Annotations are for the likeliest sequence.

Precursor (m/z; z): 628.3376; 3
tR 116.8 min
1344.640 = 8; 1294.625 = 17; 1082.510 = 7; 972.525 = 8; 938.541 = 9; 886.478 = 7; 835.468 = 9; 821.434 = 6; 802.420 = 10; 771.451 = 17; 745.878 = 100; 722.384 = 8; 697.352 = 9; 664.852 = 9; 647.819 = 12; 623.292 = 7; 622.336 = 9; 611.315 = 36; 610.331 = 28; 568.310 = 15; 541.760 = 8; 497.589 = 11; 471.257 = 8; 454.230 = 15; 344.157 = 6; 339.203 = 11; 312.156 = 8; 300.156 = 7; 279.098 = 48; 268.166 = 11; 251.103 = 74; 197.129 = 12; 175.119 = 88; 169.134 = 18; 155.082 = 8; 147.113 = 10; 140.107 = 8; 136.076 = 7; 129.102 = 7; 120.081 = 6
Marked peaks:
| m/z | ion |
|---|---|
| 175.119 | y1 |
| 722.384 | y5 |
| 835.468 | y6 |
| 972.525 | y7 |
| 664.852 | y10^2 |
| 821.434 | y13^2 |
| 622.336 | parent-H2O^3 |
| 300.156 | AID internal |
| 136.076 | imm. Y |
Rank 1: QLEAIDQLHLEYAK[+56.0262]R
Conf.: 35%
Neutral mass: 1881.991 Da

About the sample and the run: Species in the dataset: Escherichia coli and Homo sapiens. The study tests whether pre-fixing cells with 4% formaldehyde, optionally followed by Triton X-100 permeabilization, preserves cell structure and improves in situ protein labeling and crosslinking for crosslinking mass spectrometry. These runs are monovalent NHS-ester labeling experiments in A549 lung carcinoma cells, comparing live cells with formaldehyde-fixed and fixed plus permeabilized cells, to measure the percent of the proteome labeled. The sample: strain: A549; material: cells; treatment: no fixation; dose: 1 mM labeling reagent; time: 30 min labeling; medium: Ham's F-12K with 10% FBS. Proteins were digested with trypsin. The peptide ions were fragmented by HCD; the mass spectrometer was Orbitrap Eclipse.